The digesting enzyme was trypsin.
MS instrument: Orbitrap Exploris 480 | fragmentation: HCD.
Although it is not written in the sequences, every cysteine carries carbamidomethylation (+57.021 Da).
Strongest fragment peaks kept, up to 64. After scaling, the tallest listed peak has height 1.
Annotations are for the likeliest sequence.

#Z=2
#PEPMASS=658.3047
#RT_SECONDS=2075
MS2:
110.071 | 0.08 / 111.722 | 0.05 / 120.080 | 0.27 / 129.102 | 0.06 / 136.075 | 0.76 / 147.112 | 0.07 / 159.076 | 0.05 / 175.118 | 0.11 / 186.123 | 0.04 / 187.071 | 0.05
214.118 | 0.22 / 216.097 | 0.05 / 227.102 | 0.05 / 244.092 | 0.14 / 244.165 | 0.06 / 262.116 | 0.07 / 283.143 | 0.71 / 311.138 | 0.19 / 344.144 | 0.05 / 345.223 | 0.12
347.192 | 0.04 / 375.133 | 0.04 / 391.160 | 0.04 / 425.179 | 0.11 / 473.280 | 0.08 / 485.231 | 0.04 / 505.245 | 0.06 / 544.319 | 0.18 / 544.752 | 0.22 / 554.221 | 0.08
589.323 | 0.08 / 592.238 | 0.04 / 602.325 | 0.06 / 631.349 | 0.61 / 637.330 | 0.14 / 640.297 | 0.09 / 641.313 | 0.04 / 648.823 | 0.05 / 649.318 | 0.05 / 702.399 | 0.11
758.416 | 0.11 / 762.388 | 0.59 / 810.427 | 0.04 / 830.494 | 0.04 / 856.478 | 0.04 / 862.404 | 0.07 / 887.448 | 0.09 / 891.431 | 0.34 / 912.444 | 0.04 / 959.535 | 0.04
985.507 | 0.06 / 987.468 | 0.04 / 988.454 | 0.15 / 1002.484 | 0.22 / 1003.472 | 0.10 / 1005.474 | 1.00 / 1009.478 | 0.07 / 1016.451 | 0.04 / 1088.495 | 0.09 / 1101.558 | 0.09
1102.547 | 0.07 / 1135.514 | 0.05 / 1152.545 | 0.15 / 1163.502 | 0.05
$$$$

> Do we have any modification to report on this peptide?
No, none.

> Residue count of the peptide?
Length: 11 residues.

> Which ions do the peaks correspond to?
175.118 -> y1 +R; 345.223 -> y3 +GL; 473.280 -> y4 +Q; 544.319 -> y5 +A; 631.349 -> y6 +S; 762.388 -> y7 +M; 891.431 -> y8 +E; 1005.474 -> y9 +N; 1152.545 -> y10 +F; 311.138 -> b2 +YF; 425.179 -> b3 +N; 554.221 -> b4 +E; 987.468 -> y9-H2O; 988.454 -> y9-NH3; 1135.514 -> y10-NH3; 283.143 -> a2; 159.076 -> int SA; 216.097 -> int NE-CO; 244.092 -> int NE; 262.116 -> int FN; 375.133 -> int NEM; 391.160 -> int FNE; 120.080 -> imm. F; 136.075 -> imm. Y

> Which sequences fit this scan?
{"YFNEMSAQGLR": 0.99}

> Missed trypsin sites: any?
No site was missed.

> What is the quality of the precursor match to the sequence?
Expected m/z 658.3086; deviation -5.9 ppm.

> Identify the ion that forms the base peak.
The peak at m/z 1005.474 is y9: the last 9 residues (NEMSAQGLR), charge 1+.

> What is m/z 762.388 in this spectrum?
The ion y7 accounts for m/z 762.388: the last 7 residues (MSAQGLR), charge 1+.